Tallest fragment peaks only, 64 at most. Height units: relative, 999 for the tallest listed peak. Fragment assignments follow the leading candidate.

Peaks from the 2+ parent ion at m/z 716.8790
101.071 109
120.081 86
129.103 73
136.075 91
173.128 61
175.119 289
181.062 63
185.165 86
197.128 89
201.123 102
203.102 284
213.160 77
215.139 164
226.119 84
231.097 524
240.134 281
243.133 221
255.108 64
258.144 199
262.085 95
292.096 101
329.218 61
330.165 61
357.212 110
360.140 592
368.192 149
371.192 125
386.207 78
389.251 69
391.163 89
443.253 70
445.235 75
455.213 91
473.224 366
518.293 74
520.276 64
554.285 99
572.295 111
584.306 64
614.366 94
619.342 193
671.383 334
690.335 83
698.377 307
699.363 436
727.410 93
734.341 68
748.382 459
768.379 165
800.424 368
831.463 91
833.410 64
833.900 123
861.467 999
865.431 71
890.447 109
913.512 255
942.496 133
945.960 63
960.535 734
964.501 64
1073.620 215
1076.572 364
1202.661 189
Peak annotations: y(1)+ (175.119), y(3)+ (389.251), y(4)+ (518.293), y(5)+ (619.342), y(6)+ (748.382), y(7)+ (861.467), y(8)+ (960.535), y(9)+ (1073.620), y(10)+ (1202.661), b(2)+ (231.097), b(3)+ (360.140), b(4)+ (473.224), b(5)+ (572.295), b(4)-H2O+ (455.213), b(5)-H2O+ (554.285), a(2)+ (203.102), LV-CO internal (185.165), TL-H2O internal (197.128), LV internal (213.160), TL internal (215.139), EL internal (243.133), VIET internal (443.253)
Match: TEELVIETETLR
Match confidence: near certain, 99%
Modified residues: none | Molecular formula: C61H105N15O24 | Calculated monoisotopic mass: 1431.7457 Da | Error: -1.6 ppm | Bond coverage: 9 of 11 | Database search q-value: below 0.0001 | Stretches of unproven order: T1-E2, T10-L11

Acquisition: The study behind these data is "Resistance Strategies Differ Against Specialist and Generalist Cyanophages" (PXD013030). Conditions of this sample: organism: Synechococcus; treatment: cyanophage infection. Digestion of the proteins employed trypsin. The fragmentation method was HCD, and the measurements were made on Q Exactive.